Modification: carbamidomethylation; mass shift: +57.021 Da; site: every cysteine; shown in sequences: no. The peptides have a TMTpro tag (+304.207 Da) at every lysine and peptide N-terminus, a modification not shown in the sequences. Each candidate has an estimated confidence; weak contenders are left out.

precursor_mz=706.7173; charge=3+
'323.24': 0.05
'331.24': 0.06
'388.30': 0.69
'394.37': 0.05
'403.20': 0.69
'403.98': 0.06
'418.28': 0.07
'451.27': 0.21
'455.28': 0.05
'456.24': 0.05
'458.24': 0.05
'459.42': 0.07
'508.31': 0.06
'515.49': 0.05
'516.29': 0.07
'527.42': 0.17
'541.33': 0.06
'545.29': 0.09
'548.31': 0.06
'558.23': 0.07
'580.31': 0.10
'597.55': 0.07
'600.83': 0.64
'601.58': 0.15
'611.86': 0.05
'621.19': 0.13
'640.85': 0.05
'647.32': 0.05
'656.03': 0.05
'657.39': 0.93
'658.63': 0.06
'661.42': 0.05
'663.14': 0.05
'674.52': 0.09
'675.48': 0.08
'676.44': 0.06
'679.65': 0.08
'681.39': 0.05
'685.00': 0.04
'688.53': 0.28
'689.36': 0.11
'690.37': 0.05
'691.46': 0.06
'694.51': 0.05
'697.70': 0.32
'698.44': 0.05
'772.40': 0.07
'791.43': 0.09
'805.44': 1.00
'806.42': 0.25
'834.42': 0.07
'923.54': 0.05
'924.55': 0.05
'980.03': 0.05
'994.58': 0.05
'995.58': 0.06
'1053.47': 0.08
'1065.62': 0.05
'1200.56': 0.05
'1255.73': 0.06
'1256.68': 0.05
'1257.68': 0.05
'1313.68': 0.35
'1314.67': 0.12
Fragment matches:
451.27: y1 +K
580.31: y2 +E
805.44: y4 +PQ
403.20: y4++
1065.62: y6 +FI
924.55: b6
1053.47: b7 +E
527.42: b7++
1200.56: b8 +F
600.83: b8++
1313.68: b9 +I
657.39: b9++
691.46: y3-NH3
548.31: b2-H2O
806.42: y4 M+1
1314.67: b9 M+1
Peptide call: FNTDAAEFIPQEK
Estimated confidence: almost certain
Alternative assignments: none close
Modifications: only the fixed ones | Formula: C84[13C]14H150N18[15N]4O29 | Precursor mass error: +0.5 ppm | Cleavages seen: 6 of 12 | Protein's organism: Homo sapiens

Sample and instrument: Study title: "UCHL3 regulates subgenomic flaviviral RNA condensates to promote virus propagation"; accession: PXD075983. Sample species: Homo sapiens. Conditions of this sample: strain: HEK293; material: streptavidin pulldown of cell lysate; extract: biotinylated proteins (BASU proximity labelling, streptavidin enrichment); mixed conditions: ZIKV sfRNA-BoxB or control RNA motif, Zika virus or mock infection. Enzymatic digestion was performed using trypsin. Fragmentation: CID; instrument: Q Exactive HF. The fragment scans are low resolution (about ±0.5 m/z).